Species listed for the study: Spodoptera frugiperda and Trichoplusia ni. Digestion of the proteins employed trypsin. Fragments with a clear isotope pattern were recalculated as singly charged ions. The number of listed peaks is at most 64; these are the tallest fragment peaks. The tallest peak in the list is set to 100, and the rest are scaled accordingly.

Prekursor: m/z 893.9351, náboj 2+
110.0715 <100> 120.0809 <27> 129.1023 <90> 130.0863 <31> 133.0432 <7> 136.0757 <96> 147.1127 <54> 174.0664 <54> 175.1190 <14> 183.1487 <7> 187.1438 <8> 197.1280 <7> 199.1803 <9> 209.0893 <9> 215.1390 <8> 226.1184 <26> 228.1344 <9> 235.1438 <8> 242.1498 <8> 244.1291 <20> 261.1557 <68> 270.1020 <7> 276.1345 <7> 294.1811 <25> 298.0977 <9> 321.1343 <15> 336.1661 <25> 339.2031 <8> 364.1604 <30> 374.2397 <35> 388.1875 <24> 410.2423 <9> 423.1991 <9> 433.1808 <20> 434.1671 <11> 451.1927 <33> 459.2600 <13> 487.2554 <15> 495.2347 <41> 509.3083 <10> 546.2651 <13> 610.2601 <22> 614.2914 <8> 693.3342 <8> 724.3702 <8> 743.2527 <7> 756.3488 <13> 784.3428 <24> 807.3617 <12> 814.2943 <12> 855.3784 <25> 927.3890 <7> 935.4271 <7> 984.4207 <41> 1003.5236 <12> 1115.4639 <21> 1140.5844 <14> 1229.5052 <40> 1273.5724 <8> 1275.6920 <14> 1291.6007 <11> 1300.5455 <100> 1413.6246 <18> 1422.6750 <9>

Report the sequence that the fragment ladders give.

Precursor neutral mass is 1785.856 Da (m/z 893.9351, charge state 2+).

y ladder (C-terminus first), start = water + proton (19.018):
y1 147.1127: +128.0949 = K
y2 261.1557: +114.0430 = N
y3 374.2397: +113.0840 = L/I
y ion 1003.5236: +629.2839 = a stretch of undetermined residues
y ion 1140.5844: +137.0608 = H
MH+ minus the last y ion: 646.28 = a stretch of undetermined residues

b ions in order from the N-terminus, measured from a proton (1.007):
b ion 388.1875: +387.1802 = a stretch of undetermined residues
b ion 487.2554: +99.0679 = V
b ion 784.3428: +297.0874 = perhaps C(+57.02) + H (order unknown)
b ion 855.3784: +71.0356 = A
b ion 984.4207: +129.0423 = E
b ion 1115.4639: +131.0432 = M
b ion 1229.5052: +114.0413 = N
b ion 1300.5455: +71.0403 = A
b ion 1413.6246: +113.0791 = L/I
Gap between the last b ion and the whole peptide (MH+, less water): 355.23 = a stretch of undetermined residues

From b 487.2554, y 1140.5844 and the neutral mass: 160.03 = C(+57.02)

Partial sequence: [gap 387.1802]VC[Carbamidomethyl]HAEMNALLNK. I and L are not distinguished.

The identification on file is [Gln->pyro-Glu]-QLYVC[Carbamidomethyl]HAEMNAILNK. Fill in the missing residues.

The gap of 387.1802 is [Gln->pyro-Glu]-QLY, calculated 387.179.
The whole peptide comes to 1785.854 Da, against 1785.856 measured.

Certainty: very high, 99%
Peak assignments:
110.0715	H immonium
129.1023	y1-H2O
130.0863	y1-NH3
133.0432	C(cam) immonium
136.0757	Y immonium
147.1127	y1
197.1280	a2
228.1344	internal LN
244.1291	y2-NH3
261.1557	y2
270.1020	internal C[Carbamidomethyl]H-CO
298.0977	internal C[Carbamidomethyl]H
374.2397	y3
388.1875	b3
459.2600	a4
487.2554	b4
756.3488	a6
784.3428	b6
855.3784	b7
984.4207	b8
1003.5236	y9
1115.4639	b9
1140.5844	y10
1229.5052	b10
1300.5455	b11
1413.6246	b12